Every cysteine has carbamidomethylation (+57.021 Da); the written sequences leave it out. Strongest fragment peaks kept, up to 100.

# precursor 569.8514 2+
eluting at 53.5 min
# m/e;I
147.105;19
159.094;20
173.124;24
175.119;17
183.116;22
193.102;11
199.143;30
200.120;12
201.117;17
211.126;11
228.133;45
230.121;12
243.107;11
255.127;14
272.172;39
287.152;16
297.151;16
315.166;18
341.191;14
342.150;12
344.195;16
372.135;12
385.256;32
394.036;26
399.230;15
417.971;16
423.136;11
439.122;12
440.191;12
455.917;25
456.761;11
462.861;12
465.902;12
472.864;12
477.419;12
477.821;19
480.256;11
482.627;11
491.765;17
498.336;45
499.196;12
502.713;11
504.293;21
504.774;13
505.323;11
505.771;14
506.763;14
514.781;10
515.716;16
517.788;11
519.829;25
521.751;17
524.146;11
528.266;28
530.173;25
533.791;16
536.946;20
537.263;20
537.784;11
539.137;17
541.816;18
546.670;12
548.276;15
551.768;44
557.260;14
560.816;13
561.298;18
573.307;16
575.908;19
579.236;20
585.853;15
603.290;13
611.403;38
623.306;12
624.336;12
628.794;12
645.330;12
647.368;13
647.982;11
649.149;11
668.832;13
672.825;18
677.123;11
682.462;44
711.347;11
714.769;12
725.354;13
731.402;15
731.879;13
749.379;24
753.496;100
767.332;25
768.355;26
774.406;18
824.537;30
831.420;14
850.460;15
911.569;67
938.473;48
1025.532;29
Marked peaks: y1 at 175.119, y2 at 272.172, y3 at 385.256, y4 at 498.336, y6 at 682.462, y7 at 753.496, y8 at 824.537, y9 at 911.569, b2 at 228.133, b3 at 315.166, b7-NH3 at 624.336
Peptide call: LNSAAALLLPR
Reliability: confident
Molecular formula: C51H91N15O14
Precursor mass error: +1.1 ppm
Source protein: Dynactin subunit 4 (TGME49_316240, A0A125YKJ2)
Protein positions: 469-479
Measured neutral mass: 1137.688 Da
Order taken from the database: L1-N2, A6-L7

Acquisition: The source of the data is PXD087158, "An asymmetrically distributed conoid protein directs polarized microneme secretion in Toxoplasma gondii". The sample originates from Toxoplasma gondii ME49. Biotinylated proteins enriched on streptavidin magnetic beads, separated by SDS-PAGE, in-gel reduced, alkylated and trypsin-digested; peptides analysed by LC-MS/MS on Orbitrap Astral and Orbitrap Eclipse. The peptides result from digestion with trypsin.